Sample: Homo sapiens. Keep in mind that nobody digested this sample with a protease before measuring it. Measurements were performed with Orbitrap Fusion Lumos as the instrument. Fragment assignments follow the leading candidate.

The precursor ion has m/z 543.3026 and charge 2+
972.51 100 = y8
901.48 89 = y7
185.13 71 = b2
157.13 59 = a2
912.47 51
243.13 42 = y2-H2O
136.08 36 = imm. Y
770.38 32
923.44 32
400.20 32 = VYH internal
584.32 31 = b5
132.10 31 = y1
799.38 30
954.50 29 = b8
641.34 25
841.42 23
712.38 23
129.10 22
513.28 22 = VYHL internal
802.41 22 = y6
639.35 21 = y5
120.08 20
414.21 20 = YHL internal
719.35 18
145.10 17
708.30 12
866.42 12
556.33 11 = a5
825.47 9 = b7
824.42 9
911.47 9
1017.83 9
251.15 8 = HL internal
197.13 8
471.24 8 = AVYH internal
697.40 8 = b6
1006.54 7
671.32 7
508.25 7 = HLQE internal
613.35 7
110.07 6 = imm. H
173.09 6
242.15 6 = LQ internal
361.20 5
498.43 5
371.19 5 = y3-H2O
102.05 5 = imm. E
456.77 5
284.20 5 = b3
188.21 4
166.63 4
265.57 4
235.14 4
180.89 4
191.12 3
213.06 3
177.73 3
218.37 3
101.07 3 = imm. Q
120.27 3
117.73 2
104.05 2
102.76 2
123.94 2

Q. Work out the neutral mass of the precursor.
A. (m/z − 1.00728) × 2 = 1084.591 Da.

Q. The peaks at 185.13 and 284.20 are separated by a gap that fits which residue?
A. A gap of 99.07 fits valine (V), residue mass 99.07.

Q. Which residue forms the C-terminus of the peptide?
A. Leucine or isoleucine, written L/I.

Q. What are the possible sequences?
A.
#1 IAVYHLQEL (confident)

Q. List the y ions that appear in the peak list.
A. y1, y5, y6, y7 and y8.

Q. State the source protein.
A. Zinc finger protein 512 (ZNF512, Q96ME7), residues 345 to 353.

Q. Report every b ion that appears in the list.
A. b2, b3, b5, b6, b7 and b8.

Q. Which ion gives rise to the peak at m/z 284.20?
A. Ion b3 is the peak at m/z 284.20: the first 3 residues (IAV), charge 1+.